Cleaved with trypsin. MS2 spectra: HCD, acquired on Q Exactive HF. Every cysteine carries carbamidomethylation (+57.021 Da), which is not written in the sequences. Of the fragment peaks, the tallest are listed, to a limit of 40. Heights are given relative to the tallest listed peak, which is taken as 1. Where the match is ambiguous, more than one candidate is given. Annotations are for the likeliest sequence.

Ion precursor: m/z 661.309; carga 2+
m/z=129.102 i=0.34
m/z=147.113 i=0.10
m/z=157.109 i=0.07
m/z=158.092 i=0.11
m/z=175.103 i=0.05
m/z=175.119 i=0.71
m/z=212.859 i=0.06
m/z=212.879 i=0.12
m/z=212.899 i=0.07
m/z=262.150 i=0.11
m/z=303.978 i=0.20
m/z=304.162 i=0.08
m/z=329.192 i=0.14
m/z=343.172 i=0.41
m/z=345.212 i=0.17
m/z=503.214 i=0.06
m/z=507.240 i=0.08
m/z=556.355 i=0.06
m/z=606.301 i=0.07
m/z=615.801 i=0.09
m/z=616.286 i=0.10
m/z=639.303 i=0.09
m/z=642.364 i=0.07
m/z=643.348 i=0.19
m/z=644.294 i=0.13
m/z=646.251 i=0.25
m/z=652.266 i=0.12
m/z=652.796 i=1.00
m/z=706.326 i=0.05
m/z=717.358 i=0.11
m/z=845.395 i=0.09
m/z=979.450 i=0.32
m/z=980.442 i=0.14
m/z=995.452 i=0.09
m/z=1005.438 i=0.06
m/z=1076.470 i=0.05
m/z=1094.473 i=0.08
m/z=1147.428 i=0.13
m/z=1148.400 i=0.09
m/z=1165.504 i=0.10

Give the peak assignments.
y1 (175.12); y6 (706.33); y8 (979.45); y9 (1094.47); y10 (1165.50); b3 (343.17); b5 (616.29); b7 (845.40); b8 (1005.44); b8²⁺ (503.21); b9 (1076.47); y1-H2O (157.11); y1-NH3 (158.09); p-NH3²⁺ (652.80)

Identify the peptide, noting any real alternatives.
* RADCLTQCAAR | firm, 99%

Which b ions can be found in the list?
b3, b5, b7, b8 and b9.

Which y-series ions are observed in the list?
y1, y6, y8, y9 and y10.